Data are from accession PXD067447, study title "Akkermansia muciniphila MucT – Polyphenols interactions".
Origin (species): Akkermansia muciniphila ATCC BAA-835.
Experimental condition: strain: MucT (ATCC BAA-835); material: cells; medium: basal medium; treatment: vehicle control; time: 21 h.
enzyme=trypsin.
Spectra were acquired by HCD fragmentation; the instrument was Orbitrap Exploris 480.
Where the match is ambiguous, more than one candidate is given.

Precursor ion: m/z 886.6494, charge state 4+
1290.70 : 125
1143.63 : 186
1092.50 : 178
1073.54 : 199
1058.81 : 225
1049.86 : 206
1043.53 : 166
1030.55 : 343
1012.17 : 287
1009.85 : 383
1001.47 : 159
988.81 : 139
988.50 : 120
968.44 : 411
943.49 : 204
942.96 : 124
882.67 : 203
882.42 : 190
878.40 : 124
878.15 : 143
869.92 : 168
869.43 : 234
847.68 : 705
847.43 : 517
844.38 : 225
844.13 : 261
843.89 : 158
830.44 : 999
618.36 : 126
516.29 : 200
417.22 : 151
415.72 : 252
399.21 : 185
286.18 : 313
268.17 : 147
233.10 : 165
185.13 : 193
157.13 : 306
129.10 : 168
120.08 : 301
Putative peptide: NGPTGDVPLHFEAELMRFSTREADEHDQESE (prob. 60%)
Matched peaks:
1290.70 : 125 (?)
1143.63 : 186 (?)
1092.50 : 178 (y28 3+)
1073.54 : 199 (?)
1058.81 : 225 (y27 3+)
1049.86 : 206 (?)
1043.53 : 166 (?)
1030.55 : 343 (?)
1012.17 : 287 (?)
1009.85 : 383 (?)
1001.47 : 159 (y25 3+)
988.81 : 139 (?)
988.50 : 120 (b10)
968.44 : 411 (y24 3+)
943.49 : 204 (?)
942.96 : 124 (?)
882.67 : 203 (precursor-NH3 4+ 13C)
882.42 : 190 (precursor-NH3 4+)
878.40 : 124 (?)
878.15 : 143 (?)
869.92 : 168 (?)
869.43 : 234 (?)
847.68 : 705 (?)
847.43 : 517 (?)
844.38 : 225 (y29 4+ 13C2)
844.13 : 261 (y29 4+ 13C)
843.89 : 158 (y29 4+)
830.44 : 999 (?)
618.36 : 126 (?)
516.29 : 200 (?)
417.22 : 151 (?)
415.72 : 252 (?)
399.21 : 185 (?)
286.18 : 313 (?)
268.17 : 147 (?)
233.10 : 165 (?)
185.13 : 193 (?)
157.13 : 306 (?)
129.10 : 168 (?)
120.08 : 301 (immonium F)